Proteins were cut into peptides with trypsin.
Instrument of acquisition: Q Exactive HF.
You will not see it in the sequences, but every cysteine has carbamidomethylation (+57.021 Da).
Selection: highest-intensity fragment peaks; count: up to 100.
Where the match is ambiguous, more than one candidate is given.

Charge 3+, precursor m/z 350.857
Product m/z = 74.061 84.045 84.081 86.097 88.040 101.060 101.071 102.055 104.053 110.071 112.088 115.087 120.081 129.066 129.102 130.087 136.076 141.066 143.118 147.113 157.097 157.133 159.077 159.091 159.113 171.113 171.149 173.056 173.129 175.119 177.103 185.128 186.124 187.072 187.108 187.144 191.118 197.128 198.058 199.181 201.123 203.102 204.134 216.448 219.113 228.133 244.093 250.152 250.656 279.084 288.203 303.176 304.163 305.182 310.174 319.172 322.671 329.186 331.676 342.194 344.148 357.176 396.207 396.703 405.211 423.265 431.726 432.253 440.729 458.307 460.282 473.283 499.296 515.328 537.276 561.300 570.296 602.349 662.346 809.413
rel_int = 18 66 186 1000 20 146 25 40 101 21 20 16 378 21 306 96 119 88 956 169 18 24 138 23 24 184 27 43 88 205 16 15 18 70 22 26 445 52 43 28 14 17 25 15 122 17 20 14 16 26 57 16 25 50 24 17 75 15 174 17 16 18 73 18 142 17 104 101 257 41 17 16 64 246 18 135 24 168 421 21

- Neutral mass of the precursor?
  Using (m/z − 1.00728) × 3, the mass is 1049.549 Da.

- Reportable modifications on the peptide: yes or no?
  Negative.

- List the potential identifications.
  {"GLAFTEKER": "confident"}

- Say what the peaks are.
  immonium T 74.061; immonium E-H2O 84.045; immonium K-NH3 84.081; immonium L/I 86.097; immonium E 102.055; immonium R-NH3 112.088; immonium F 120.081; a2 143.118; LA-CO internal 157.133; b2 171.113; y1 175.119; LA internal 185.128; AF-CO internal 191.118; AF internal 219.113; y2 304.163; y5-H2O(2+) 322.671; y5(2+) 331.676; y6-H2O(2+) 396.207; y6-NH3(2+) 396.703; y6(2+) 405.211; y7-H2O(2+) 431.726; y3 432.253; y7(2+) 440.729; y4 561.300; y5 662.346; y6 809.413

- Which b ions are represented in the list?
  b2.

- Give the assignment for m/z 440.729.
  For m/z 440.729, the assignment is y7(2+): the last 7 residues (AFTEKER), charge 2+.